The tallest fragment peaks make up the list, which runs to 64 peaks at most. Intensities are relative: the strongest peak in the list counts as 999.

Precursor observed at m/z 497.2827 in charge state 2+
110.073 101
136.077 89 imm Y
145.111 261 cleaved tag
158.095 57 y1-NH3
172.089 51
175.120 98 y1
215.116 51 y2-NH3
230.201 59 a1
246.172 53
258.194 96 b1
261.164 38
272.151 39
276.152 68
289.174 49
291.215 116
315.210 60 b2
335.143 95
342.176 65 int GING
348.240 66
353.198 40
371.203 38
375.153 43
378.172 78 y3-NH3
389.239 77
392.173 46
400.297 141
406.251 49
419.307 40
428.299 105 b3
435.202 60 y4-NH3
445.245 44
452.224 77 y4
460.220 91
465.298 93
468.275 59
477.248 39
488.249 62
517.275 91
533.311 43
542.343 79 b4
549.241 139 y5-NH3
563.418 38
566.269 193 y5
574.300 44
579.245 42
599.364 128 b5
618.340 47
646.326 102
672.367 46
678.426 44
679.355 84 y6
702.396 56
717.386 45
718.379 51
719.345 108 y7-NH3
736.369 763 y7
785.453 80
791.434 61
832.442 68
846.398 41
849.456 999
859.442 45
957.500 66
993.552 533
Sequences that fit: {"[iTRAQ4plex]-IGINGYGR": 0.99}
Molecular formula: C41[13C]3H72N13[15N]O12
Error: -1.7 ppm
Backbone bonds with an ion: 6 of 7
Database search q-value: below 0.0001
Observed mass: 992.551 Da
Order taken from the database: Y6-G7

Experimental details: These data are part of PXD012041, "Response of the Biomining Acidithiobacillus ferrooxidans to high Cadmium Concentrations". In terms of species, the sample is from Acidithiobacillus ferrooxidans ATCC 53993. Conditions of this sample: strain: ATCC 53993; material: cells; itraq mix: control (114), adapted to 100 mM CdSO4 (115), 60 min shock in 75 mM CdSO4 (116). Protease: trypsin. Instrument | TripleTOF 5600.